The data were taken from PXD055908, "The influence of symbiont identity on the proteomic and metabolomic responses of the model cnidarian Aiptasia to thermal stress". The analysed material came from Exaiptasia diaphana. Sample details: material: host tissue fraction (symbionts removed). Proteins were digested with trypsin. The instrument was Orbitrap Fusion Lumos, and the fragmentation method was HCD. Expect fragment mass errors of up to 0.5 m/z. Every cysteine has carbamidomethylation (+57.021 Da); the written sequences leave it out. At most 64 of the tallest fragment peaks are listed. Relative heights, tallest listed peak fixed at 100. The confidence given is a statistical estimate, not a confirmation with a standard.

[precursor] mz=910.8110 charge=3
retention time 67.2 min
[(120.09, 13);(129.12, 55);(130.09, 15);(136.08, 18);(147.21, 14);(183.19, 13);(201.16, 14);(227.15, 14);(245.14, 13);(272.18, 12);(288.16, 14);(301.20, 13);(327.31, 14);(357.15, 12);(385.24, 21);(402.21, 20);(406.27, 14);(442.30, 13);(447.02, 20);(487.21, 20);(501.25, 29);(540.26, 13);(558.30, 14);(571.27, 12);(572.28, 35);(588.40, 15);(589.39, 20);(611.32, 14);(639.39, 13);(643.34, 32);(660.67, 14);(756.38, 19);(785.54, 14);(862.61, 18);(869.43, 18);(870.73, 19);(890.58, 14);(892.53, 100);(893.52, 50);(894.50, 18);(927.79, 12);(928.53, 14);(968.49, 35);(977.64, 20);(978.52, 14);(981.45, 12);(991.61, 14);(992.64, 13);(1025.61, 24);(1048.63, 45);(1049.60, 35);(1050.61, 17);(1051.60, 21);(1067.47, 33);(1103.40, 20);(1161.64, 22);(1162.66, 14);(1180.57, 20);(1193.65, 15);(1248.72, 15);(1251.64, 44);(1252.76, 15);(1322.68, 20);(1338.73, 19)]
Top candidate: KVVDFTTAKEYAESLGVPFLETSAK
Posterior probability: 99%
PTMs: none | Calculated monoisotopic mass: 2729.4164 Da | Share of listed intensity explained: 46% | Bonds covered: 11 of 24
Fragment matches:
- 147.21: y1
- 406.27: y4
- 892.53: y8
- 447.02: y8 2+
- 991.61: y9
- 1048.63: y10
- 1161.64: y11
- 1248.72: y12
- 327.31: b3
- 442.30: b4
- 589.39: b5
- 785.54: b14 2+
- 870.73: b16 2+
- 968.49: b18 2+
- 129.12: y1-H2O
- 201.16: y2-NH3
- 288.16: y3-NH3
- 571.27: b5-H2O
- 572.28: b5-NH3
- 120.09: imm(F)
- 136.08: imm(Y)
- 893.52: y8 13C
- 1049.60: y10 13C
- 1162.66: y11 13C